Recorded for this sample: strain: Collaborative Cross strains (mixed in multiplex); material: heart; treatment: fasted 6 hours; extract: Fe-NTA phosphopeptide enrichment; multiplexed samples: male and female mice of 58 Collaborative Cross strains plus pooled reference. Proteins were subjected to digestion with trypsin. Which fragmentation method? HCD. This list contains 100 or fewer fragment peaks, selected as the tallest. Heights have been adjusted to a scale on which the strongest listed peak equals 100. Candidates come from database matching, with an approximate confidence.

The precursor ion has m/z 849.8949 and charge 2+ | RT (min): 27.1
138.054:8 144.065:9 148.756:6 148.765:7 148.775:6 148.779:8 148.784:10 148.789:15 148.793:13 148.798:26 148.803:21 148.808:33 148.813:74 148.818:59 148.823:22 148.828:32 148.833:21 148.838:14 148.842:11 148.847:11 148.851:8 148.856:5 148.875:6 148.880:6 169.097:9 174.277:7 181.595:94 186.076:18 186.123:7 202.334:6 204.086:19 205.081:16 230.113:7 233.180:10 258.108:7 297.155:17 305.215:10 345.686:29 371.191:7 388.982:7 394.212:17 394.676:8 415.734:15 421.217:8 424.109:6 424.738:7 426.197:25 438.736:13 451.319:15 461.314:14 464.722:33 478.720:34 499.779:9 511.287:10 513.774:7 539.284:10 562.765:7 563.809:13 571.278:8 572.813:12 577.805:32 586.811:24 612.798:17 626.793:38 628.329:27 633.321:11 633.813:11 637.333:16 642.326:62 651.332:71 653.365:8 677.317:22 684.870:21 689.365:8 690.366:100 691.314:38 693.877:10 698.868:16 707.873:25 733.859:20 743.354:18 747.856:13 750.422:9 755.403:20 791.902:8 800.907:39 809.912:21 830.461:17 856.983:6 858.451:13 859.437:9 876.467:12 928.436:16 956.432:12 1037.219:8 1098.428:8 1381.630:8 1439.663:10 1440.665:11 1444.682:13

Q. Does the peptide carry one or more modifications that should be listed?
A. Yes. What should be reported: a TMTpro tag on the N-terminus, carbamidomethylation on C2 and phosphorylation on S3.

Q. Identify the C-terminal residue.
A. D = aspartate.

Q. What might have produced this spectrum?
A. [TMTpro]-RC[Carbamidomethyl]S[Phospho]PAPAQELAD (0.99)

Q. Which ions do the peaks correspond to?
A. y2 205.081; internal PAQ 297.155; cleaved tag 305.215; internal QEL 371.191; internal PAQE 426.197; b1 461.314; b7-H3PO4²⁺ 513.774; internal PAQEL 539.284; b7²⁺ 562.765; b8-H3PO4²⁺ 577.805; b8²⁺ 626.793; b9-H3PO4²⁺ 642.326; b3-H3PO4 690.366; b9²⁺ 691.314; b10-H3PO4²⁺ 698.868; y7 743.354; b10²⁺ 747.856; precursor-H3PO4²⁺ 800.907; b5-H3PO4 858.451; a5 928.436; b5 956.432; b9 1381.630

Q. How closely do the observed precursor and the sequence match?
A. Calculated m/z 849.8957 implies an error of -1.0 ppm.

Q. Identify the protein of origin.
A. Unconventional myosin-XVIIIa (Myo18a, A0A4Y5WWJ7), residues 233 to 244.